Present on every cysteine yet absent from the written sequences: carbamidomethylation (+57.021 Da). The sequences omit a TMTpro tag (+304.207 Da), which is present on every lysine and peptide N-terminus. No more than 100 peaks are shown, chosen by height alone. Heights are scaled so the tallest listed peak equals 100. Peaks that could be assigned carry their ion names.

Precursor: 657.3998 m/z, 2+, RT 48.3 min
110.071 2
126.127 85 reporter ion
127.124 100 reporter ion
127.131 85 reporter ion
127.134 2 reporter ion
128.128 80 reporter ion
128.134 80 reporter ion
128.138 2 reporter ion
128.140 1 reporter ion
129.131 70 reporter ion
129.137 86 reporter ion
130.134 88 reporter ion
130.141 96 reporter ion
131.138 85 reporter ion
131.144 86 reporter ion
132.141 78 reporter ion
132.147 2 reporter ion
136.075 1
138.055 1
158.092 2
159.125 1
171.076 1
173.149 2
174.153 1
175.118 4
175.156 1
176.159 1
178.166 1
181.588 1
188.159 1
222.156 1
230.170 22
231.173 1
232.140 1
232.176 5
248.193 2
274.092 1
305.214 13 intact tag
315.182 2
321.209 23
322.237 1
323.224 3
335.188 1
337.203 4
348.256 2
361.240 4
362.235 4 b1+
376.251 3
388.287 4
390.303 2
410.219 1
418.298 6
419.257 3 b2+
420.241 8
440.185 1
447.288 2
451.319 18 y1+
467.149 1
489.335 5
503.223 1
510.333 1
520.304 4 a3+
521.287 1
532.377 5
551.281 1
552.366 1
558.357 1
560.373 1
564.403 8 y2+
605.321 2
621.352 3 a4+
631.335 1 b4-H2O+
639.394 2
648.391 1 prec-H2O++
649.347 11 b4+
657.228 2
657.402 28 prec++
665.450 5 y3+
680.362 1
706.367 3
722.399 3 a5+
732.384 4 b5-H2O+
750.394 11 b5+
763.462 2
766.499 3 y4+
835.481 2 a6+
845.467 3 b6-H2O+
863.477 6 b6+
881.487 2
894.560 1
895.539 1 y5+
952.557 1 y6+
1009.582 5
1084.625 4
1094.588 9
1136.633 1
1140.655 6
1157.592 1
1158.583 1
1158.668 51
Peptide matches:
- GGETTLK (secure)
Modified residues: only the fixed ones
Chemical formula: C45[13C]14H102N10[15N]4O18
Calculated monoisotopic mass: 1312.7848 Da
Error: +0.2 ppm
Matched intensity: 83%
Source protein: Protein NDRG2 (Ndrg2, Q9QYG0)
Taxon: Mus musculus
Measured neutral mass: 1312.785 Da

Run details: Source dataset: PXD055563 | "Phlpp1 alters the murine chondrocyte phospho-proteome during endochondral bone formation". The sample comes from Mus musculus. Conditions of this sample: material: chondrocytes; extract: total protein (unenriched); fraction: 03. Digestion enzyme: trypsin. Data were collected on Orbitrap Fusion Lumos.